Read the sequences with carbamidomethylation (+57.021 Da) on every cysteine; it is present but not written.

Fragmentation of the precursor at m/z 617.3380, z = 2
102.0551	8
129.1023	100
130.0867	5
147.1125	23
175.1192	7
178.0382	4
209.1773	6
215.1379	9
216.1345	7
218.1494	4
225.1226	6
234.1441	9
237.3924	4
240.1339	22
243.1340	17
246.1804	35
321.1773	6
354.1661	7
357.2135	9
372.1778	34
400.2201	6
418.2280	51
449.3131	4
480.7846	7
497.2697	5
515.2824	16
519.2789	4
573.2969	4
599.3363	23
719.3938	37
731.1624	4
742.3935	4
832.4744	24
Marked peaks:
Imm-E	102.06
y1-H2O	129.10
y1-NH3	130.09
y1	147.11
y2-H2O	216.13
y2	234.14
y3	321.18
y4-H2O	400.22
y4	418.23
y9 2+	480.78
b5-H2O	497.27
b5	515.28
y5	519.28
y7	719.39
y8	832.47
Likeliest peptide: SGEKITVTPSSK
Certainty: 99%
Other candidates: none in contention
Calculated mass: 1232.6612 Da
Matched intensity: 60%
Cleavages seen: 8 of 11
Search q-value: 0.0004
Measured neutral mass: 1232.661 Da
Order taken from the database: S1-E3, T6-V7

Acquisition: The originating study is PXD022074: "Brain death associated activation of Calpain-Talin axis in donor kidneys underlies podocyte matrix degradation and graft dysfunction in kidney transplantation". The sample was sourced from Homo sapiens. Sample details: run type: fraction series; material: kidney cortex biopsy, pooled; fraction: gel slice 05. Cleaved with trypsin. Measured on Q Exactive HF.